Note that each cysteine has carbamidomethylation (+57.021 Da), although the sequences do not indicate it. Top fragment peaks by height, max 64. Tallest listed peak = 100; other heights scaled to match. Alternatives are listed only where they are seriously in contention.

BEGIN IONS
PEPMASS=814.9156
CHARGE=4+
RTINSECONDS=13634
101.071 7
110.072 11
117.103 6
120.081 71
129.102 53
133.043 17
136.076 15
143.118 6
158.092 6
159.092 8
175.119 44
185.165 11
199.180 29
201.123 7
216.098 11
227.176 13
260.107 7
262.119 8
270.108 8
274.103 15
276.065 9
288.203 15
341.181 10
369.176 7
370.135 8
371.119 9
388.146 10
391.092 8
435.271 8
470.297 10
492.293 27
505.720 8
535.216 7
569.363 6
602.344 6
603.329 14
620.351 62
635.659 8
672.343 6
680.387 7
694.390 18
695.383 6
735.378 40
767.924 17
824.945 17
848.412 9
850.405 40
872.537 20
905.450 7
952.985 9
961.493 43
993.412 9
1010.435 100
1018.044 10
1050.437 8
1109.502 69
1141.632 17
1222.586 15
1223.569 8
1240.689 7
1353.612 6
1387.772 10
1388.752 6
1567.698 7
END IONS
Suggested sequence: LLKDVFRPGDVFFNTGDLLVCDDQGFLR
Estimated probability: 99%
Not ruled out: none
Share of listed intensity explained: 78% | Protein: Long-chain fatty acid transport protein 3 (SLC27A3, Q5K4L6) | Organism: Homo sapiens | Measured neutral mass: 3255.633 Da | Order not shown by the fragments: K3-D4, F6-R7, P8-D10, V11-F12, T15-D17
Peaks accounted for: 101.071 [Imm-Q], 120.081 [Imm-F], 133.043 [Imm-C(cam)], 158.092 [y1-NH3], 175.119 [y1], 199.180 [a2], 216.098 [NT internal], 227.176 [b2], 260.107 [VC internal], 262.119 [FN internal], 270.108 [PGD internal], 274.103 [TGD internal], 276.065 [CD internal], 288.203 [y2], 369.176 [PGDV internal], 388.146 [NTGD internal], 391.092 [CDD internal], 435.271 [y3], 470.297 [b4], 492.293 [y4], 505.720 [y8++], 569.363 [b5], 603.329 [y5-NH3], 620.351 [y5], 694.390 [b12++], 735.378 [y6], 767.924 [b13++], 824.945 [b14++], 850.405 [y7], 872.537 [b7], 952.985 [b17-NH3++], 961.493 [b17++], 993.412 [y8-NH3], 1010.435 [y8], 1018.044 [b18++], 1109.502 [y9], 1141.632 [b10], 1222.586 [y10], 1387.772 [b12]

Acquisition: Source species: Homo sapiens. Sample conditions: material: peripheral blood mononuclear cells; treatment: untreated control; extract: cytoplasmic proteins; method: LC-MS/MS, Q Exactive. Protease for the digest: trypsin. Fragmentation = HCD.